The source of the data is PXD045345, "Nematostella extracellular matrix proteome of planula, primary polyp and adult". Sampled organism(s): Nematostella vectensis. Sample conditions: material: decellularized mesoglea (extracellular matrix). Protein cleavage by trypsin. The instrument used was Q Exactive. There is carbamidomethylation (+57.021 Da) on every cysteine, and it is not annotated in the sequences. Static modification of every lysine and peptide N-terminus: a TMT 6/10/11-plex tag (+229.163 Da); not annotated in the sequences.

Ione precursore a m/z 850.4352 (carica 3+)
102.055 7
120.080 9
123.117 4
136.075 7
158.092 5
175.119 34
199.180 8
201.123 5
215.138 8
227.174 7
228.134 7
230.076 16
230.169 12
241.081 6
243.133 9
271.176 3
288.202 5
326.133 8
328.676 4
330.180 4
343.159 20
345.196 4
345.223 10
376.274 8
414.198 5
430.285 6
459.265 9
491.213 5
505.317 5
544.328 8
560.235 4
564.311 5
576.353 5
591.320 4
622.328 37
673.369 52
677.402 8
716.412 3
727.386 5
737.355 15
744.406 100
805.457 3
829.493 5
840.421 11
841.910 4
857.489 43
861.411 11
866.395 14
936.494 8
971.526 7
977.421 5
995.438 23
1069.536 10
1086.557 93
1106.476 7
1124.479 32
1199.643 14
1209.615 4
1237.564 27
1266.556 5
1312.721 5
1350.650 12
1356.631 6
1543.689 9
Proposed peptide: SINEALNDLLIEEEDYNGLR
Probability correct: 99%
Mods: only the fixed ones
Molecular formula: C107[13C]4H178N27[15N]O40
Error: -0.9 ppm
Explained peaks:
- y1, 175.12
- y2, 288.20
- y3, 345.22
- y4, 459.27
- y5, 622.33
- y6, 737.36
- y7, 866.40
- y8, 995.44
- y9, 1124.48
- y10, 1237.56
- y11, 1350.65
- b2, 430.29
- b3, 544.33
- b4, 673.37
- b5, 744.41
- b6, 857.49
- b7, 971.53
- b8, 1086.56
- b9, 1199.64
- b10, 1312.72
- y1-NH3, 158.09
- y2-NH3, 271.18
- y8-H2O, 977.42
- y9-H2O, 1106.48
- b5-NH3, 727.39
- b8-NH3, 1069.54
- a5, 716.41
- a6, 829.49
- int LL-CO, 199.18
- int IE-CO, 215.14
- int LL, 227.17
- int IN, 228.13
- int ND, 230.08
- int IE, 243.13
- int LND, 343.16
- int ALND, 414.20
- imm(E), 102.06
- imm(Y), 136.08
- cleaved tag, 230.17